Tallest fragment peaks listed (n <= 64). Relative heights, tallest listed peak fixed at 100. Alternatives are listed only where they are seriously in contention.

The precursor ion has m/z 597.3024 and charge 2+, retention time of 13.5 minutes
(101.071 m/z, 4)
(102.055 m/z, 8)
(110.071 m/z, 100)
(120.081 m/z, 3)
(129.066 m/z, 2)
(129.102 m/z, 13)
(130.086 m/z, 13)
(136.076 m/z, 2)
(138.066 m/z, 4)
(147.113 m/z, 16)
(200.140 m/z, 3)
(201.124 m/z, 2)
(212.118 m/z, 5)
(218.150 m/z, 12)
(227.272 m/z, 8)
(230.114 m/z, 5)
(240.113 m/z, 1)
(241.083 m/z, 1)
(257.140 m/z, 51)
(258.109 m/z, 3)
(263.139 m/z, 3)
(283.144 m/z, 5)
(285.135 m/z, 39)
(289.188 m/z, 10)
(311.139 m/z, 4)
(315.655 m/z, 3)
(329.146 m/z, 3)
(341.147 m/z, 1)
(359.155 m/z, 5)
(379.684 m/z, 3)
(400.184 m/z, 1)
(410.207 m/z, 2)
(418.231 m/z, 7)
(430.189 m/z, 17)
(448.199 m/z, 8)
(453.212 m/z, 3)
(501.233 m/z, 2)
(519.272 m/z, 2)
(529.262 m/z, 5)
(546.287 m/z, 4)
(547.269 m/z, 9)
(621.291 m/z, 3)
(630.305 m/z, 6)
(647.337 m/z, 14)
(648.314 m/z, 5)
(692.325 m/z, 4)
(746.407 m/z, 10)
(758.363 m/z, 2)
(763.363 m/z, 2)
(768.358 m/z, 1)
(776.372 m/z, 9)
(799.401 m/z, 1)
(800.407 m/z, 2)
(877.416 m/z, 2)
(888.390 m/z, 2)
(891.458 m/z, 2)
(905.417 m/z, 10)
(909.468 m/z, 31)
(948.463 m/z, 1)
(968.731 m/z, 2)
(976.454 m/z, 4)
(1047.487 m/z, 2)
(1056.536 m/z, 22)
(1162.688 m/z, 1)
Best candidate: HFYVTQEAAK
Estimated probability: 99%
Chemical formula: C55H80N14O16 | Theoretical neutral mass: 1192.5877 Da | Backbone bonds with an ion: 9 of 9 | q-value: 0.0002 | Termini: one end was not made by the enzyme | Stretches of unproven order: none
What each peak is: 101.07 Q immonium, 102.06 E immonium, 110.07 H immonium, 120.08 F immonium, 129.10 y1-H2O, 130.09 y1-NH3, 136.08 Y immonium, 147.11 y1, 200.14 y2-H2O, 201.12 y2-NH3, 218.15 y2, 230.11 internal TQ, 257.14 a2, 258.11 internal QE, 263.14 internal YV, 283.14 internal FY-CO, 285.14 b2, 289.19 y3, 311.14 internal FY, 315.66 b5-H2O²⁺, 329.15 internal QEA, 341.15 internal TQE-H2O, 359.16 internal TQE, 379.68 b6-H2O²⁺, 400.18 internal QEAA, 410.21 internal FYV, 418.23 y4, 430.19 b3-H2O, 448.20 b3, 453.21 b7²⁺, 519.27 a4, 529.26 b4-H2O, 546.29 y5, 547.27 b4, 630.31 b5-H2O, 647.34 y6, 648.31 b5, 746.41 y7, 758.36 b6-H2O, 776.37 b6, 877.42 a7, 888.39 b7-NH3, 891.46 y8-H2O, 905.42 b7, 909.47 y8, 948.46 a8, 976.45 b8, 1047.49 b9, 1056.54 y9

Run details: Proteolysis was carried out with trypsin. Ions fragmented via HCD.